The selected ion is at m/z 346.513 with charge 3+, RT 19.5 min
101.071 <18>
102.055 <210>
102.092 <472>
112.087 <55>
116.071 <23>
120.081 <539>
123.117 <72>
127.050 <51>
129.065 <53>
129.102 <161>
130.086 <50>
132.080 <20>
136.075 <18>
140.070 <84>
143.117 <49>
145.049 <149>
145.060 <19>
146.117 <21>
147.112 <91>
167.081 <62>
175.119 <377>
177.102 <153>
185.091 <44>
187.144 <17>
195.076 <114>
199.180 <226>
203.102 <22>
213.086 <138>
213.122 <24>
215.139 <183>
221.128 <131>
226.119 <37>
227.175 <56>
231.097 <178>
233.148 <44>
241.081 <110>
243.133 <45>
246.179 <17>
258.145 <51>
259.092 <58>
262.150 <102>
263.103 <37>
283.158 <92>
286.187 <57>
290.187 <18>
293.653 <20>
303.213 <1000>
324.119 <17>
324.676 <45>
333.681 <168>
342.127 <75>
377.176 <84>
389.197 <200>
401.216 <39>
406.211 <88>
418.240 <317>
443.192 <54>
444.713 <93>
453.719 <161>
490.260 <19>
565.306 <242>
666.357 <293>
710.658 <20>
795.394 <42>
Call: LEETFDKR (99%)
Modified residues: none
Elemental formula: C45H72N12O16
Calculated monoisotopic mass: 1036.5189 Da
Explained intensity: 61%
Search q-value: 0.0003
Observed mass: 1036.517 Da
Identified fragments:
102.06  immonium E
112.09  immonium R-NH3
120.08  immonium F
175.12  y1
203.10  internal ET-CO
213.09  internal ET-H2O
215.14  a2
231.10  internal ET
241.08  internal EE-H2O
243.13  b2
259.09  internal EE
263.10  internal FD
283.16  y4²⁺
286.19  y2-NH3
303.21  y2
324.68  y5-H2O²⁺
333.68  y5²⁺
389.20  y6-H2O²⁺
401.22  y3-NH3
418.24  y3
453.72  y7-H2O²⁺
565.31  y4
666.36  y5
795.39  y6

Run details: The digestion used trypsin. Instrument: Q Exactive, HCD.